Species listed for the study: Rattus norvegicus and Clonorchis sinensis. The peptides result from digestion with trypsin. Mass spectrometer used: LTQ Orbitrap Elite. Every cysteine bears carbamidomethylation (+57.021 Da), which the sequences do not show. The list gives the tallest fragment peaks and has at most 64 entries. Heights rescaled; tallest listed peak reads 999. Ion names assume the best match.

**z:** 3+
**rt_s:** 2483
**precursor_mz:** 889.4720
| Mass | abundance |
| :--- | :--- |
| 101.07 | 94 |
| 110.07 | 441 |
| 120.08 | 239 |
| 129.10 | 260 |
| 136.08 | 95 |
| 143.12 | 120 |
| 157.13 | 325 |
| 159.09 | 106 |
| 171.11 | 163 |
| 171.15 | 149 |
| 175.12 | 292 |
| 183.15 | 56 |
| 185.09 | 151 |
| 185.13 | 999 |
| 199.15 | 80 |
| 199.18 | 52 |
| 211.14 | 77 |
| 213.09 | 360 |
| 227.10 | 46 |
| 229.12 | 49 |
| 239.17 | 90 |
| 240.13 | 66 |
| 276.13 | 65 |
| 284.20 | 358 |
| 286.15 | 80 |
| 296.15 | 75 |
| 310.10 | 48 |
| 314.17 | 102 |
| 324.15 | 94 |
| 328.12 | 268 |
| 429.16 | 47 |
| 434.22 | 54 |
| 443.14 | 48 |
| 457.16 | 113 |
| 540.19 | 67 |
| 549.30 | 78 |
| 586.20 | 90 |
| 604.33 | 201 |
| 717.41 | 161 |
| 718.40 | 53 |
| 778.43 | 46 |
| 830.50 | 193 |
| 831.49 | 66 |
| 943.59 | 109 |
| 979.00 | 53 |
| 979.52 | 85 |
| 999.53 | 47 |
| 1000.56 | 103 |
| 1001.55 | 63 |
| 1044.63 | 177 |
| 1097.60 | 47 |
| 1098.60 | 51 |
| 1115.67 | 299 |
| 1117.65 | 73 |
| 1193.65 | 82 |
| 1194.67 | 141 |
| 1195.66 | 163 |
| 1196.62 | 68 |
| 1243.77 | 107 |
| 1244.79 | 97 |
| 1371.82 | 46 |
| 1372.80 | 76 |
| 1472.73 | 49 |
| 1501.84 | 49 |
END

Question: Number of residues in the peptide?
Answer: It has 24 residues.

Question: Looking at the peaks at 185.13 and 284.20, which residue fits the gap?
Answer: The spacing comes out at 99.07. That corresponds to valine (V), residue mass 99.07.

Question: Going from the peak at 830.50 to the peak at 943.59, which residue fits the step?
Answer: Peak-to-peak difference 113.09; matches leucine or isoleucine (L/I), residue mass 113.08.

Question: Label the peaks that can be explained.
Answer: b2+ (185.13); internal DP (213.09); b3+ (284.20); a2+ (157.13); y10+ (1115.67); y1+ (175.12); internal DPD (328.12); y5+ (604.33); y7+ (830.50); y9+ (1044.63); internal AV (171.11); y6+ (717.41); internal DP-CO (185.09); internal VV-CO (171.15); internal AV-CO (143.12); internal PDDE (457.16); y8+ (943.59); y11+ (1243.77); internal VVD (314.17); Imm-Q (101.07); internal PDDEE (586.20); internal VV (199.15); y2-NH3+ (286.15); internal PDPDD (540.19); y3+ (434.22); y12+ (1371.82)

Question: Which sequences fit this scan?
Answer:
1. IAVVDPDPDDEEQKATIIIGLMQR	0.99